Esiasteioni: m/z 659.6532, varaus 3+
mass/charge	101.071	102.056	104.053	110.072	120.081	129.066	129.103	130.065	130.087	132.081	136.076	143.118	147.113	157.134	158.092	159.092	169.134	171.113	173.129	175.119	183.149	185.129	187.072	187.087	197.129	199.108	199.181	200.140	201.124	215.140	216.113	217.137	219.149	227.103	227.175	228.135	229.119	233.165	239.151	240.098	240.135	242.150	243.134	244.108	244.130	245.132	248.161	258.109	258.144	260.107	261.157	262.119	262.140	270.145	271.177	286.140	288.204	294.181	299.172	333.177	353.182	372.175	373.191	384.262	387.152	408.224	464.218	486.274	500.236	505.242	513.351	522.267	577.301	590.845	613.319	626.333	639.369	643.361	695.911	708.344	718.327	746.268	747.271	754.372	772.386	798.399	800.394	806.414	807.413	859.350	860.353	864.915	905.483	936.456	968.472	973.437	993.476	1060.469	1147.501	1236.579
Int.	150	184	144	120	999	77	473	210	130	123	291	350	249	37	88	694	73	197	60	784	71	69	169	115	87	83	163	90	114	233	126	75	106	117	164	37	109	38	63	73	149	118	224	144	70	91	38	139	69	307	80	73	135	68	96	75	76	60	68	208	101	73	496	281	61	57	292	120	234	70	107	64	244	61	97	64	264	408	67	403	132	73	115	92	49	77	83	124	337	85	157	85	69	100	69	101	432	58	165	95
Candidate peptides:
1) LEEQLQGWGEVMLMADK (0.99)
Formula: C86H137N21O28S2; Explained intensity: 34%; Bond coverage: 15 of 16; Residues the ladder does not order: L1-E2
Peak assignments: 147.113 [y1], 262.140 [y2], 333.177 [y3], 464.218 [y4], 577.301 [y5], 708.344 [y6], 807.413 [y7], 936.456 [y8], 993.476 [y9], 1236.579 [y11], 243.134 [b2], 372.175 [b3], 500.236 [b4], 613.319 [b5], 798.399 [b7], 129.103 [y1-H2O], 130.087 [y1-NH3], 244.130 [y2-H2O], 215.140 [a2], 286.140 [internal-GEV], 299.172 [internal-LQG], 387.152 [internal-EEQ], 101.071 [imm. Q], 102.056 [imm. E], 104.053 [imm. M], 159.092 [imm. W]

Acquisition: The sample comes from Homo sapiens. Conditions of this sample: material: bladder tissue; method: LC-MS/MS, Q Exactive HF. Fragmentation: HCD.